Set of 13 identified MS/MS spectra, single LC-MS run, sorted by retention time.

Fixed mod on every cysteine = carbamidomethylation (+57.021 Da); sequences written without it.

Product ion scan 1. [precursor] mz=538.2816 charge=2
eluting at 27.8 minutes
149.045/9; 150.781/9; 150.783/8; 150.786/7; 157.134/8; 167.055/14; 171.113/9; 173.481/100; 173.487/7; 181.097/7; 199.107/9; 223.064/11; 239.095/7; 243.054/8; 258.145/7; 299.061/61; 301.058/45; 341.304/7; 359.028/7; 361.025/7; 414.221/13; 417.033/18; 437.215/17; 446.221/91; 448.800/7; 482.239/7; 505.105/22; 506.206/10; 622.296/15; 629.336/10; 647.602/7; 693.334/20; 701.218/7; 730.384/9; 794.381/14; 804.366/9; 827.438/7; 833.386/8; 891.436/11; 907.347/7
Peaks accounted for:
y6	622.296
y7 +A	693.334
y8 +T	794.381
y9 +P	891.436
y9++	446.221
y7-CH4SO	629.336
y8-CH4SO	730.384
y9-CH4SO	827.438
y9-CH4SO++	414.221
y9-H2O++	437.215
a2	157.134
Ranking:
1. LAPTATAAM(+15.99)GR, probability 90%
Calculated mass: 1074.5492 Da; Mass error: -0.5 ppm; Residues whose order the peaks leave open: L1-A2, T6-R11

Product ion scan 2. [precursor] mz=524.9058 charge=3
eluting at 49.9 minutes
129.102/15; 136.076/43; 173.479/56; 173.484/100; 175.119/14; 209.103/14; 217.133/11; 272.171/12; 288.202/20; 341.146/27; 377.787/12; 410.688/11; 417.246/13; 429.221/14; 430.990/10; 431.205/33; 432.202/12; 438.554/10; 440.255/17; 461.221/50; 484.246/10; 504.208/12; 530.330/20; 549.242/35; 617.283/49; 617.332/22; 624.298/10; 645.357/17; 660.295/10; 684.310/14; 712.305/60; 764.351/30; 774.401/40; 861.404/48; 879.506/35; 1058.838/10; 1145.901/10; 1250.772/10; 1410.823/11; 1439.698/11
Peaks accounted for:
y1 +R	175.119
y2 +P	272.171
y3 +C	432.202
y5 +GQ	617.283
y6 +F	764.351
y7 +P	861.404
y7++	431.205
b2 +AH	209.103
b5 +PDQ	549.242
b6 +Y	712.305
a6	684.310
internal PDQ	341.146
internal PDQY	504.208
imm. Y	136.076
Ranking:
1. AHPDQYPFGQCPR, probability 99%
Calculated mass: 1571.6939 Da; Mass error: +1.0 ppm; Residues whose order the peaks leave open: A1-H2, P3-Q5, G9-Q10

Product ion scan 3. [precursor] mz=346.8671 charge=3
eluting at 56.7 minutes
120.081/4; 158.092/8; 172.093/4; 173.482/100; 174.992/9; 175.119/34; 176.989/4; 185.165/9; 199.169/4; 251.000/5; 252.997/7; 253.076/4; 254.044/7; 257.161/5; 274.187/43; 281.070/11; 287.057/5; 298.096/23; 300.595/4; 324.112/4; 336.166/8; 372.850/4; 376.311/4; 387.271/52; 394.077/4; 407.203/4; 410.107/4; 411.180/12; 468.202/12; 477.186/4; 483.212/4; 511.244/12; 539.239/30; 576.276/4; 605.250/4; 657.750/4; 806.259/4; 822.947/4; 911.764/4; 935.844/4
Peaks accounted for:
y1 +R	175.119
y2 +V	274.187
y3 +I	387.271
b2 +CH	298.096
b3 +L	411.180
b4 +G	468.202
b5 +A	539.239
y1-NH3	158.092
y2-NH3	257.161
a5	511.244
Ranking:
1. CHLGAIIVR, probability 99%
Calculated mass: 1037.5804 Da; Mass error: -0.9 ppm; Residues whose order the peaks leave open: C1-H2

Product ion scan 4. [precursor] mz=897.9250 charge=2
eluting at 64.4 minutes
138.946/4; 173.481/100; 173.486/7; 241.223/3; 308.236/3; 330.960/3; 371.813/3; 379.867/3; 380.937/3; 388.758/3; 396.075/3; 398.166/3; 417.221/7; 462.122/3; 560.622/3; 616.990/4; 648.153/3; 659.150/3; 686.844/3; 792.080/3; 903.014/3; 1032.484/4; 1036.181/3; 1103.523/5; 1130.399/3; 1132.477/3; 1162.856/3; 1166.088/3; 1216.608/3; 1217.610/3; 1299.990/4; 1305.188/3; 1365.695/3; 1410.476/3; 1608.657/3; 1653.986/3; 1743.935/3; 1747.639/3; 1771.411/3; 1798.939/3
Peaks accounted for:
y4	417.221
y9	1032.484
y10 +A	1103.523
y11 +L	1216.608
b4-H2O	398.166
y11 iso1	1217.610
Ranking:
1. ESQAYLASHYLDGQGR, probability 90%
Calculated mass: 1793.8333 Da; Mass error: +1.2 ppm; Residues whose order the peaks leave open: E1-Y5, S8-D12, G13-R16

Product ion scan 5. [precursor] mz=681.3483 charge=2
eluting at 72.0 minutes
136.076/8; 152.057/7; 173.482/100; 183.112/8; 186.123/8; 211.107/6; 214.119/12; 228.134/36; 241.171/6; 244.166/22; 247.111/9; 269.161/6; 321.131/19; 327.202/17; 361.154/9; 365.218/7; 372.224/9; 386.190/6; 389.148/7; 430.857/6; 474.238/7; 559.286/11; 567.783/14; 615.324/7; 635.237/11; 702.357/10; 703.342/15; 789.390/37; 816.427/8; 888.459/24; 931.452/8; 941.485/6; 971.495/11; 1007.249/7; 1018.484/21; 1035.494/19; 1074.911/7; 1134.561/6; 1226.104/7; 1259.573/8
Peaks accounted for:
y2 +PK	244.166
y4 +GA	372.224
y6 +GW	615.324
y7 +S	702.357
y8 +S	789.390
y9 +V	888.459
y10 +M(+15.99)	1035.494
y11 +V	1134.561
y11++	567.783
b2 +LN	228.134
b3 +V	327.202
b4 +M(+15.99)	474.238
y8-H2O++	386.190
y10-CH4SO	971.495
b2-NH3	211.107
internal VM(+15.99)	247.111
internal NVM(+15.99)	361.154
Ranking:
1. LNVM(+15.99)VSSGWGAPK, probability 99%
Calculated mass: 1360.6809 Da; Mass error: +0.8 ppm; Residues whose order the peaks leave open: L1-N2, G8-W9, G10-A11, P12-K13
Likely co-fragmented peptide: AAAMSDLGSPEWK [z=2] - b3 214.119, y4 559.286, y6 703.342, y7 816.427, y8 931.452, y9 1018.484

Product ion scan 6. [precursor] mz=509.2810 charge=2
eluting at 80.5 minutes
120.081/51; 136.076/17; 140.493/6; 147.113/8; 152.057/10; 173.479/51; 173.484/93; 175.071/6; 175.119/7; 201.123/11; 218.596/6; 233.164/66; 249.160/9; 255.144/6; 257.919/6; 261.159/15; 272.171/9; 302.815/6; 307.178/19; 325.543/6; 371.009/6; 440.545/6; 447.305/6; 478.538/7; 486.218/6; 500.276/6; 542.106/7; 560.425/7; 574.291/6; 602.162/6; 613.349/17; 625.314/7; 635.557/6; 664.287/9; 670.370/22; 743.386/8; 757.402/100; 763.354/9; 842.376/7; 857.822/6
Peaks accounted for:
y1 +R	175.119
y2 +P	272.171
y5 +PML	613.349
y5++	307.178
y6 +G	670.370
y7 +S	757.402
b2 +FL	261.159
y2-NH3	255.144
a2	233.164
prec-H2O++	500.276
internal LS	201.123
imm. F	120.081
Ranking:
1. FLSGPMLPR, probability 99%
Calculated mass: 1016.5477 Da; Mass error: -0.3 ppm; Residues whose order the peaks leave open: F1-L2, P5-L7

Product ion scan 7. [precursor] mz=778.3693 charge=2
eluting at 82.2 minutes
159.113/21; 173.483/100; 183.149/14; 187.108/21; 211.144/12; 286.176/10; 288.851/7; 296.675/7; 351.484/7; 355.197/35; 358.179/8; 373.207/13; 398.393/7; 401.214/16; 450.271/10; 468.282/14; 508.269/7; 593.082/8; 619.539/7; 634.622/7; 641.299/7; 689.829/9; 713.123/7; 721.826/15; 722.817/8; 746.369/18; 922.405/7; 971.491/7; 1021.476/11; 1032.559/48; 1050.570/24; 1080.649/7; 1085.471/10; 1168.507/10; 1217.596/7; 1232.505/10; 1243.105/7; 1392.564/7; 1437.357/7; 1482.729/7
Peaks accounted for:
y3 +PER	401.214
y7	922.405
y8 +Y	1085.471
y9 +M(+15.99)	1232.505
y11++ +PI	721.826
b2 +LP	211.144
y8-CH4SO	1021.476
y9-CH4SO	1168.507
y11-CH4SO++	689.829
a2	183.149
prec-CH4SO++	746.369
Ranking:
1. LPIM(+15.99)YTM(+15.99)SWPER, probability 90%
Calculated mass: 1554.7211 Da; Mass error: +1.9 ppm; Residues whose order the peaks leave open: T6-W9, P10-R12

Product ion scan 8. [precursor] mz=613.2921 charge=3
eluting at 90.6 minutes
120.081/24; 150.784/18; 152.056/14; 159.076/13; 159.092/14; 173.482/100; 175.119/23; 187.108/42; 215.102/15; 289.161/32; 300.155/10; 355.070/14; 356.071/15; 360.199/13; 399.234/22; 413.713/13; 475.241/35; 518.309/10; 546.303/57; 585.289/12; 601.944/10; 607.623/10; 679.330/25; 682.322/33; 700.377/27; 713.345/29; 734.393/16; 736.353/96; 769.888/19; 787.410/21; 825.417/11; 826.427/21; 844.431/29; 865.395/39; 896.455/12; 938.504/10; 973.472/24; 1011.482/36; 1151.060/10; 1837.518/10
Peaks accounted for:
y1 +R	175.119
y2 +N	289.161
y3 +W	475.241
y5 +GF	679.330
y6 +G	736.353
y7 +E	865.395
b3 +RLE	399.234
b4 +F	546.303
b6 +PG	700.377
b7 +S	787.410
b8 +G	844.431
b9 +E	973.472
b13++	682.322
b8-H2O	826.427
b8-H2O++	413.713
a4	518.309
imm. F	120.081
imm. W	159.092
Ranking:
1. RLEFPGSGEEGGFWNR, probability 99%
Calculated mass: 1836.8543 Da; Mass error: +0.1 ppm; Residues whose order the peaks leave open: R1-E3, P5-G6, G12-F13

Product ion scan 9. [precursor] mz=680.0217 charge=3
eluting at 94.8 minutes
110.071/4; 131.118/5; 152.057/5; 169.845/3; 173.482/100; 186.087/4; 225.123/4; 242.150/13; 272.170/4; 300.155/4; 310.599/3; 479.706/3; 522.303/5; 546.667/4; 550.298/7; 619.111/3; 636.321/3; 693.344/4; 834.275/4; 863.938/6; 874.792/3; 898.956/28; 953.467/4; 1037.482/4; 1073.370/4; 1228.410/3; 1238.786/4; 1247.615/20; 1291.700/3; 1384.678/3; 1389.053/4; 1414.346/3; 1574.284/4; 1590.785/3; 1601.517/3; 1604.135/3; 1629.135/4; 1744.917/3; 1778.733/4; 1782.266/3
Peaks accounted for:
y8	1037.482
y10 +PL	1247.615
y11 +H	1384.678
y15++	898.956
b2 +LQ	242.150
b2-NH3	225.123
b10-NH3++	550.298
internal AEV	300.155
imm. H	110.071
Ranking:
1. LQAEVLHPLDQWQAAYR, probability 90%
Calculated mass: 2037.0432 Da; Mass error: +0.0 ppm; Residues whose order the peaks leave open: L1-Q2, A3-L6, P8-L9, D10-R17

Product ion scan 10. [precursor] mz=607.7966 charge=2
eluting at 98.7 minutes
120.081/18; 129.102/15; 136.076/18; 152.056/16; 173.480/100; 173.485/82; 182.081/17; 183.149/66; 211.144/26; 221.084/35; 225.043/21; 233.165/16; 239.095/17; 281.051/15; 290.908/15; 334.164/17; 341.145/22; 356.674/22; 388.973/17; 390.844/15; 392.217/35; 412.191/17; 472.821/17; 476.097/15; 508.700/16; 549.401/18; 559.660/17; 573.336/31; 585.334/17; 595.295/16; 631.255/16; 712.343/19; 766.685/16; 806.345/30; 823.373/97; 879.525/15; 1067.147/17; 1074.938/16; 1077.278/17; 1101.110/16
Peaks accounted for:
y1 +Y	182.081
y3 +PL	392.217
b4	412.191
b7 +PWQ	823.373
b7-NH3	806.345
internal PEN	341.145
imm. Y	136.076
Ranking:
1. APENPWQPLY, probability 90%
Calculated mass: 1213.5768 Da; Mass error: +1.5 ppm; Residues whose order the peaks leave open: A1-N4, P5-Q7, P8-L9

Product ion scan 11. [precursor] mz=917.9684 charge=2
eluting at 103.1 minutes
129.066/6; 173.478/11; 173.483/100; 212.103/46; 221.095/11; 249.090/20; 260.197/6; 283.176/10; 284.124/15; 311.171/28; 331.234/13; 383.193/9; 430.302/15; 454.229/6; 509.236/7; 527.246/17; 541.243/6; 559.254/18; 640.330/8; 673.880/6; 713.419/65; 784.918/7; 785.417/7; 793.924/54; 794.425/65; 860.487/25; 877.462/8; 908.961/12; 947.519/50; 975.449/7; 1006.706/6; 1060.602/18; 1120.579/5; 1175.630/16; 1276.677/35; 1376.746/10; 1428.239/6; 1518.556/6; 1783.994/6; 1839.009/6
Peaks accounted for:
y2 +LK	260.197
y3 +A	331.234
y4 +V	430.302
y7 +PAD	713.419
y8 +F	860.487
y9 +S	947.519
y10 +I	1060.602
y11 +D	1175.630
y12 +T	1276.677
y15++ +PNV	793.924
b2 +M(+15.99)T	249.090
b5 +PNV	559.254
b9	975.449
y15-H2O++	784.918
y15-NH3++	785.417
b5-H2O	541.243
a2	221.095
prec-H2O++	908.961
internal PN	212.103
internal PAD	284.124
internal PNV	311.171
internal PADV	383.193
internal PADVA	454.229
internal PNVTD	527.246
internal PNVTDI	640.330
y15++ iso1	794.425
Ranking:
1. M(+15.99)TPNVTDISFPADVALK, probability 99%
Calculated mass: 1833.9183 Da; Mass error: +2.2 ppm; Residues whose order the peaks leave open: M1-T2, P3-V5, P11-D13, L16-K17

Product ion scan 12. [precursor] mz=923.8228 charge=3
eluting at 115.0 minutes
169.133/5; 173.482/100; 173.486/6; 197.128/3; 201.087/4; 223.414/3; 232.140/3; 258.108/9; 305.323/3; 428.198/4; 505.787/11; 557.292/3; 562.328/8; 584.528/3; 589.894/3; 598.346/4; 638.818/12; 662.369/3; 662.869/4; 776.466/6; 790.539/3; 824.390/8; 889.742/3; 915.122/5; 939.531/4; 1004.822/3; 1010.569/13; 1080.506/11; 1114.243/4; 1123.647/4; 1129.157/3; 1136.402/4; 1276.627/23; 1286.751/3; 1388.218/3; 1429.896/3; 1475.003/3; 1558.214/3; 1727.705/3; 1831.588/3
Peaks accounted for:
y2 +GR	232.140
y7	824.390
y10 +GQA	1080.506
y12 +PV	1276.627
y12++	638.818
b2 +VP	197.128
b8	776.466
b9 +Y	939.531
b10 +A	1010.569
b11 +I	1123.647
a2	169.133
internal AEG	258.108
Ranking:
1. VPIPAAQVYAIAEGLPVGQAATQYEGR, probability 90%
Calculated mass: 2768.4497 Da; Mass error: -1.1 ppm; Residues whose order the peaks leave open: V1-P2, I3-V8, A12-L15, P16-V17, G18-A20, A21-E25, G26-R27

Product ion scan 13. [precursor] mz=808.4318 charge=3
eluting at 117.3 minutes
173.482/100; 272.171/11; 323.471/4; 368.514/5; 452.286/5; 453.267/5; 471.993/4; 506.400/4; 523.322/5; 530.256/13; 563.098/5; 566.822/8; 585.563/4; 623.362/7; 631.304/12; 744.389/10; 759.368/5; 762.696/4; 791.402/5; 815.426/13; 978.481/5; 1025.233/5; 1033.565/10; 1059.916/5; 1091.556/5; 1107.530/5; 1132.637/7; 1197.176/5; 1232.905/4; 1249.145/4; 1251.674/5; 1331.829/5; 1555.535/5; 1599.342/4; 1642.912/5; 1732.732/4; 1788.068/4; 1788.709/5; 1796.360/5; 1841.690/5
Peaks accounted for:
y4	530.256
y5 +T	631.304
y6 +L	744.389
y7 +A	815.426
y8 +Y	978.481
y9 +E	1107.530
b5	452.286
b6 +A	523.322
b12	1033.565
b13 +V	1132.637
Ranking:
1. APAVLAAGPGVEVLAEYALTPEER, probability 90%
Calculated mass: 2422.2744 Da; Mass error: -0.3 ppm; Residues whose order the peaks leave open: A1-L5, A7-E12, L14-A15, P21-R24

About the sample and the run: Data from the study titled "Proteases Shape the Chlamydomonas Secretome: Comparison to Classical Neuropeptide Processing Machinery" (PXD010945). The sample was sourced from Chlamydomonas reinhardtii. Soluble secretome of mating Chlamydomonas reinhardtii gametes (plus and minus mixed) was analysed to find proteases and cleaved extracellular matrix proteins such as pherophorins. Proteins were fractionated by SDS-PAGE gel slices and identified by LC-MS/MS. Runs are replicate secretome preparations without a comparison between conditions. Enzyme used for proteolysis: trypsin. Tandem mass spectra were obtained on Orbitrap Fusion by means of HCD fragmentation.